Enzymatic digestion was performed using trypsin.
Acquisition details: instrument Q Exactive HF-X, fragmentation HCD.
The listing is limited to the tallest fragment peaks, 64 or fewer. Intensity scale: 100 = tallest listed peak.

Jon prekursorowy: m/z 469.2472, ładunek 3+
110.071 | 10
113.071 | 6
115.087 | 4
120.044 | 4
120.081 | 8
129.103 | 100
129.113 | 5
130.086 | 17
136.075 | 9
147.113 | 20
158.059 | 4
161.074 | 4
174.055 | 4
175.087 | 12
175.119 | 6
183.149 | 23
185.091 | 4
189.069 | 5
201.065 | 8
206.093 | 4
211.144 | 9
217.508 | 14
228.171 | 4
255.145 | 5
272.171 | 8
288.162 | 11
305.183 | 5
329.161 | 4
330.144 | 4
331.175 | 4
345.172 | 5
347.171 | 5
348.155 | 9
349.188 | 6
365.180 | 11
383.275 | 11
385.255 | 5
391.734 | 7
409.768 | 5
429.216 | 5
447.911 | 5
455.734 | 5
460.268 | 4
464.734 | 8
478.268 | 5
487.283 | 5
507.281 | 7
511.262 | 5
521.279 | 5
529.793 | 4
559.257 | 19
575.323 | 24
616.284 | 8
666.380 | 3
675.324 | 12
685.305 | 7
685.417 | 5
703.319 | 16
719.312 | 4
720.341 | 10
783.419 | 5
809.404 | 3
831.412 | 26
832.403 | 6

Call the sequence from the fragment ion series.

A precursor at m/z 469.2472 with charge 3+ means a neutral mass of 1404.720 Da.

From the C-terminus, the y series, with water plus one proton (19.018) as its origin:
y1 147.113: +128.095 = K
y 365.180: +218.067 = a gap, perhaps A + M(+15.99), or M + S
y 478.268: +113.088 = L/I
y 575.323: +97.055 = P
From the last y ion to the whole peptide (MH+): 830.40 = an unread stretch

b series read N-terminus first; origin at a proton (1.007):
b2 189.069: +188.062 = a gap, perhaps G + M, or S + T
b3 345.172: +156.103 = R
b5 559.257: +214.085 = a gap, perhaps D + V
b6 616.284: +57.027 = G
b7 703.319: +87.035 = S
b8 831.412: +128.093 = K

Partial sequence: <188.062>R<214.085>GSKPL<218.067>K. Leu and Ile weigh the same, so both are written L.

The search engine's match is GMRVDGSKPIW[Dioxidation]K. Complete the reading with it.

188.062 = GM (calculated 188.062)
214.085 = VD (calculated 214.095)
218.067 = W[Dioxidation] (calculated 218.069)
Calculated mass 1404.718 Da; observed 1404.720 Da.

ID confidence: 90%
Marked peaks:
147.113: y1
365.180: y2
478.268: y3
575.323: y4
288.162: y4(2+)
189.069: b2
345.172: b3
559.257: b5
616.284: b6
703.319: b7
831.412: b8
464.734: b9(2+)
521.279: b10(2+)
129.103: y1-H2O
130.086: y1-NH3
347.171: y2-H2O
348.155: y2-NH3
685.305: b7-H2O
455.734: b9-H2O(2+)
161.074: a2
675.324: a7
129.113: R immonium